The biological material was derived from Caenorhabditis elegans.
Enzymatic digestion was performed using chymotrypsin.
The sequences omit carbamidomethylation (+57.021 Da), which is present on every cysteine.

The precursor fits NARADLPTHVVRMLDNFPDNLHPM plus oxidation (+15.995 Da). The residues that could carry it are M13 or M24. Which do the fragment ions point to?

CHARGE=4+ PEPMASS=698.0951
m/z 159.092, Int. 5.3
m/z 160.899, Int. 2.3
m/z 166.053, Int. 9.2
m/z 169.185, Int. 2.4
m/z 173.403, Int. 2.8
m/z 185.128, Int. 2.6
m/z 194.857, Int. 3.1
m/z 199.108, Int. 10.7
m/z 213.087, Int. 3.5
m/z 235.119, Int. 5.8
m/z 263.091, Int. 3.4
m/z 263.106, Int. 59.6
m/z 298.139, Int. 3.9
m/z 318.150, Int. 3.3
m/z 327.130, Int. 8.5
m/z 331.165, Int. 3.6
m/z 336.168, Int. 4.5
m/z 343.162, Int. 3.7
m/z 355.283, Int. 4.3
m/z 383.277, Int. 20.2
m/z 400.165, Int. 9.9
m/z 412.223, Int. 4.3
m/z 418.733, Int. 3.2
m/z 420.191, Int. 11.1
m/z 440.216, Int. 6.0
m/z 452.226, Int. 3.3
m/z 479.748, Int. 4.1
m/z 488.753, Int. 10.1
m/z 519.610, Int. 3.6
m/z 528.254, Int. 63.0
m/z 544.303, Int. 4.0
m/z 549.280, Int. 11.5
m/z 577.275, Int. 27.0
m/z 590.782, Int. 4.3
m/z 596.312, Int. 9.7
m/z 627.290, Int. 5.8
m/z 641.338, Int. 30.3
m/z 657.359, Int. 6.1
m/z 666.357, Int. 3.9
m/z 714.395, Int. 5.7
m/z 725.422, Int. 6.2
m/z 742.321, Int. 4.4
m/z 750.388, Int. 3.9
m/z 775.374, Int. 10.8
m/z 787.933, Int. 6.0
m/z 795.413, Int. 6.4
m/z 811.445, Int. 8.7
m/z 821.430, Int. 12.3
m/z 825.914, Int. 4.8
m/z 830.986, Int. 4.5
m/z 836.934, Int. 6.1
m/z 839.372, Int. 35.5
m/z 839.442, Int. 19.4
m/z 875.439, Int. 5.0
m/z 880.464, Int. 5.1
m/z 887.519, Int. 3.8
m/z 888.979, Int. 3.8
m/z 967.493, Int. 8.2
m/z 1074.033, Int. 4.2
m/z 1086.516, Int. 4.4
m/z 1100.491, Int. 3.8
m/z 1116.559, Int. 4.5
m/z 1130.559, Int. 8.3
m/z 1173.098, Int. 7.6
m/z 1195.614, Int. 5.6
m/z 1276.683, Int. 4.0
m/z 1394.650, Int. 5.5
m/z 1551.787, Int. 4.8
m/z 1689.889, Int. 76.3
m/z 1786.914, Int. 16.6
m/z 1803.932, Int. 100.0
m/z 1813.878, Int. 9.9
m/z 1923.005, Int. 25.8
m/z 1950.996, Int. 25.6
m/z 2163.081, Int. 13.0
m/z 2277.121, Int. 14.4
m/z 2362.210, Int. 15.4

It is on M24, making the peptide NARADLPTHVVRMLDNFPDNLHPM(+15.99). M24 fits y2 at 263.106, b15 at 1689.889 and b16 at 1803.932; the alternative, M13, fails to.

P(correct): 99%
Matched peaks: 166.053: y1; 199.108: y2-CH4SO; 213.087: int(PD); 235.119: int(HP); 263.106: y2; 327.130: int(PDN); 336.168: y3-CH4SO; 343.162: int(LDN); 400.165: y3; 420.191: y7++; 440.216: int(PDNL); 479.748: b9-H2O++; 488.753: b9++; 528.254: b5; 577.275: int(PDNLH); 627.290: y5; 641.338: b6; 657.359: b12-NH3++; 742.321: y6; 775.374: y7-CH4SO; 787.933: b14++; 811.445: a8; 821.430: b8-H2O; 836.934: b15-NH3++; 839.372: y7; 839.442: b8; 875.439: b23+++; 967.493: b17-NH3++; 1100.491: y9; 1130.559: b20-NH3++; 1195.614: b21++; 1689.889: b15; 1786.914: b16-NH3; 1803.932: b16; 1813.878: y15; 1923.005: a17; 1950.996: b17; 2163.081: b19; 2277.121: b20